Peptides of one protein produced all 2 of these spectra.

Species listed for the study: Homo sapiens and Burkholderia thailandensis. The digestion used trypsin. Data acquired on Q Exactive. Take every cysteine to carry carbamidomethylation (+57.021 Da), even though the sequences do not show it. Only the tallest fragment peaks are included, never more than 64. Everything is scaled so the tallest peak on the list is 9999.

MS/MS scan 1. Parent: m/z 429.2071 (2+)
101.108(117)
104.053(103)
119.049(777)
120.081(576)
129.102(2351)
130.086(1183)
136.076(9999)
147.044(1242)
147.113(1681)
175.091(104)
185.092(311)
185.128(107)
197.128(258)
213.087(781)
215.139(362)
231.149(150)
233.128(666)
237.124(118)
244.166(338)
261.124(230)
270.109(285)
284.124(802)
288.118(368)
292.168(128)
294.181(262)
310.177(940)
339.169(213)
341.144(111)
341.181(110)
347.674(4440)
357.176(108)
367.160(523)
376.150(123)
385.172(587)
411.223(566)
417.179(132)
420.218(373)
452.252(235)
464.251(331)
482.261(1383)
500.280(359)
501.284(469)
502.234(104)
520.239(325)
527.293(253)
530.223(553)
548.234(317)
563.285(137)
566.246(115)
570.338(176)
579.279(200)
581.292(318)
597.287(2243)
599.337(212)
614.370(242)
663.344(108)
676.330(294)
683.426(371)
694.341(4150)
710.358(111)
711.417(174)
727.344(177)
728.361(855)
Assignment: YPDATYK, 99%
Matched peaks:
101.108(117) [K immonium]
104.053(103) [n/a]
119.049(777) [n/a]
120.081(576) [n/a]
129.102(2351) [y1-H2O+]
130.086(1183) [y1-NH3+]
136.076(9999) [Y immonium]
147.044(1242) [n/a]
147.113(1681) [y1+]
175.091(104) [n/a]
185.092(311) [int(PD-CO)]
185.128(107) [n/a]
197.128(258) [n/a]
213.087(781) [int(PD)]
215.139(362) [n/a]
231.149(150) [n/a]
233.128(666) [a2+]
237.124(118) [n/a]
244.166(338) [n/a]
261.124(230) [b2+]
270.109(285) [int(DAT-H2O)]
284.124(802) [int(PDA)]
288.118(368) [int(DAT)]
292.168(128) [y2-H2O+]
294.181(262) [n/a]
310.177(940) [y2+]
339.169(213) [n/a]
341.144(111) [n/a]
341.181(110) [n/a]
347.674(4440) [y6++]
357.176(108) [n/a]
367.160(523) [n/a]
376.150(123) [b3+]
385.172(587) [int(PDAT)]
411.223(566) [y3+]
417.179(132) [n/a]
420.218(373) [n/a]
452.252(235) [n/a]
464.251(331) [y4-H2O+]
482.261(1383) [y4+]
500.280(359) [n/a]
501.284(469) [n/a]
502.234(104) [n/a]
520.239(325) [a5+]
527.293(253) [n/a]
530.223(553) [b5-H2O+]
548.234(317) [b5+]
563.285(137) [n/a]
566.246(115) [n/a]
570.338(176) [n/a]
579.279(200) [y5-H2O+]
581.292(318) [n/a]
597.287(2243) [y5+]
599.337(212) [n/a]
614.370(242) [n/a]
663.344(108) [n/a]
676.330(294) [y6-H2O+]
683.426(371) [n/a]
694.341(4150) [y6+]
710.358(111) [n/a]
711.417(174) [n/a]
727.344(177) [n/a]
728.361(855) [n/a]

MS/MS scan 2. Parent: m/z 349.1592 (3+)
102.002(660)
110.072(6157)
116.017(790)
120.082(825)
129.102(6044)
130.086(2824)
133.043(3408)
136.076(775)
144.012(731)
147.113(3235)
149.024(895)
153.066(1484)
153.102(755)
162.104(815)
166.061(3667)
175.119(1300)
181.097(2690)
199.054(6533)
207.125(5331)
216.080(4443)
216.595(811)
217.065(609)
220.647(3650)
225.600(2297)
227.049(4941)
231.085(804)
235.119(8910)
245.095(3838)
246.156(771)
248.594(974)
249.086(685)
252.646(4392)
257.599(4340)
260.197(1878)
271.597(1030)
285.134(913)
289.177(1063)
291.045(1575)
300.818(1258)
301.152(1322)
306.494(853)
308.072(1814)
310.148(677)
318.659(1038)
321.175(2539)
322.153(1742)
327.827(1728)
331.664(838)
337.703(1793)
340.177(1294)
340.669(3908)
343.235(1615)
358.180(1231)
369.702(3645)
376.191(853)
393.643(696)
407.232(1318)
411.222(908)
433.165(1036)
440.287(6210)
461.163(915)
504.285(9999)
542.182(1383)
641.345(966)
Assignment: CM(ox)PHPM(ox)LK, 99%
Matched peaks:
102.002(660) [n/a]
110.072(6157) [H immonium]
116.017(790) [n/a]
120.082(825) [n/a]
129.102(6044) [y1-H2O+]
130.086(2824) [y1-NH3+]
133.043(3408) [a1+]
136.076(775) [n/a]
144.012(731) [n/a]
147.113(3235) [y1+]
149.024(895) [n/a]
153.066(1484) [n/a]
153.102(755) [n/a]
162.104(815) [n/a]
166.061(3667) [n/a]
175.119(1300) [n/a]
181.097(2690) [n/a]
199.054(6533) [n/a]
207.125(5331) [n/a]
216.080(4443) [n/a]
216.595(811) [n/a]
217.065(609) [n/a]
220.647(3650) [y4-CH4SO++]
225.600(2297) [n/a]
227.049(4941) [n/a]
231.085(804) [n/a]
235.119(8910) [n/a]
245.095(3838) [n/a]
246.156(771) [n/a]
248.594(974) [n/a]
249.086(685) [n/a]
252.646(4392) [y4++]
257.599(4340) [n/a]
260.197(1878) [y2+]
271.597(1030) [b4++]
285.134(913) [n/a]
289.177(1063) [y5-CH4SO++]
291.045(1575) [n/a]
300.818(1258) [n/a]
301.152(1322) [n/a]
306.494(853) [n/a]
308.072(1814) [b2+]
310.148(677) [n/a]
318.659(1038) [n/a]
321.175(2539) [y5++]
322.153(1742) [n/a]
327.827(1728) [p-CH4SO+++]
331.664(838) [n/a]
337.703(1793) [y6-CH4SO++]
340.177(1294) [n/a]
340.669(3908) [n/a]
343.235(1615) [y3-CH4SO+]
358.180(1231) [int(PM(ox)L)]
369.702(3645) [y6++]
376.191(853) [n/a]
393.643(696) [b6++]
407.232(1318) [y3+]
411.222(908) [n/a]
433.165(1036) [n/a]
440.287(6210) [y4-CH4SO+]
461.163(915) [n/a]
504.285(9999) [y4+]
542.182(1383) [b4+]
641.345(966) [y5+]

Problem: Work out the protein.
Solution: YceI-like domain protein (C7S16_2065, A0AAW9CZ00, Burkholderia thailandensis).

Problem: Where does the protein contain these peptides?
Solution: YPDATYK (102-108), CMPHPMLK (143-150).

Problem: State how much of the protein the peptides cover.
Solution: 8% coverage, from 15 of 192 residues.